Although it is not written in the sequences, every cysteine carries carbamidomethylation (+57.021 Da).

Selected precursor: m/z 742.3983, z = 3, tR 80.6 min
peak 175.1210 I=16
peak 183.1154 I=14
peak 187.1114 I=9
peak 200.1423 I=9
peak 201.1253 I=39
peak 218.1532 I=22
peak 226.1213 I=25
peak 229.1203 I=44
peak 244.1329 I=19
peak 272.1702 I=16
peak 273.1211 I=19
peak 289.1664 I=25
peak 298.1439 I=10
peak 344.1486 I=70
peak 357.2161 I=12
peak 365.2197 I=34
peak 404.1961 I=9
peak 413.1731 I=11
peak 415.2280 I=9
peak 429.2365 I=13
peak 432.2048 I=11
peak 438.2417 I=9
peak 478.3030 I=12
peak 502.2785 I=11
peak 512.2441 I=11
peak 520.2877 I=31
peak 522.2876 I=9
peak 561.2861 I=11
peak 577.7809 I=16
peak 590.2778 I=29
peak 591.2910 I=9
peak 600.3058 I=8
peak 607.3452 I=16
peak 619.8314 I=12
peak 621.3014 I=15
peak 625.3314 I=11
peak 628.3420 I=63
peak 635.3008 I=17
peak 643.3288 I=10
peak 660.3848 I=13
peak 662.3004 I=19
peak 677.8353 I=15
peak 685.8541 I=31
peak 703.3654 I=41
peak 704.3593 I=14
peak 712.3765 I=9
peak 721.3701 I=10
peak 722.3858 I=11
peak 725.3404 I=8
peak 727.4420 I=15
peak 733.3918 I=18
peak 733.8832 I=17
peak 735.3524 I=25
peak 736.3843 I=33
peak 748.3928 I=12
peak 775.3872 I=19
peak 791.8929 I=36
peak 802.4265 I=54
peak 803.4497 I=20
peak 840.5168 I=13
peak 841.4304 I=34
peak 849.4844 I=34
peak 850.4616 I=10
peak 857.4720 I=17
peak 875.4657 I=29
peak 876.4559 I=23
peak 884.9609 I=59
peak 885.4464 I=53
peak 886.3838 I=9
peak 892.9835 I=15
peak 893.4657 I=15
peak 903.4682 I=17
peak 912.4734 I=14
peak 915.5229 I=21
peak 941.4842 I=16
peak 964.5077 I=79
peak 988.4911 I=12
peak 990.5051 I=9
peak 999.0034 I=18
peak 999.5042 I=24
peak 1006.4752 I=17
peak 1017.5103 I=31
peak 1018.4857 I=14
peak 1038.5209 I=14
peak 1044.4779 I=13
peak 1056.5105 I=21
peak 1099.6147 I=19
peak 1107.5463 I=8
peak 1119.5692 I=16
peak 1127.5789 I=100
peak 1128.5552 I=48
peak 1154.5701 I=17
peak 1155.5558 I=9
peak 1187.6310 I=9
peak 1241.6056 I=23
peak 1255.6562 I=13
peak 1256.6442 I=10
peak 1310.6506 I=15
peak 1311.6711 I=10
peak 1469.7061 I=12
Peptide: HPNLVVGGTYSGQIVLWDNR (0.99)
Mods: none | Calculated monoisotopic mass: 2224.1389 Da | Error: +15.3 ppm | Bond coverage: 11 of 19 | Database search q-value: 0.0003 | Residues whose order the peaks leave open: H1-V6, G7-T9, S11-G12
Peak assignments:
m/z 802.43: y_6+
m/z 703.37: y_5+
m/z 736.38: parent-H2O+++
m/z 1017.51: b_19-NH3++
m/z 875.47: b_9+
m/z 590.28: y_4+
m/z 289.17: y_2+
m/z 915.52: y_7+
m/z 857.47: b_9-H2O+
m/z 175.12: y_1+
m/z 1310.65: b_13+
m/z 1038.52: b_10+
m/z 429.24: b_9-H2O++
m/z 660.38: b_6+
m/z 712.38: b_14++
m/z 438.24: b_9++
m/z 522.29: y_8++
m/z 1187.63: y_10+
m/z 404.20: y_3+
m/z 1107.55: b_11-H2O+

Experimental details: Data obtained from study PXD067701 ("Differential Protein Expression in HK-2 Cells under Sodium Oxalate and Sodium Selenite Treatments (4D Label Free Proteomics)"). Sample origin: Homo sapiens. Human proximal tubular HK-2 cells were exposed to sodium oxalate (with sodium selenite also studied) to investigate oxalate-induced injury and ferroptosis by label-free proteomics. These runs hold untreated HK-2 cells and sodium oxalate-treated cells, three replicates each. Sample conditions: strain: HK-2; material: cells; treatment: sodium oxalate. The proteins had been digested by trypsin. Data were collected with HCD fragmentation on Q Exactive.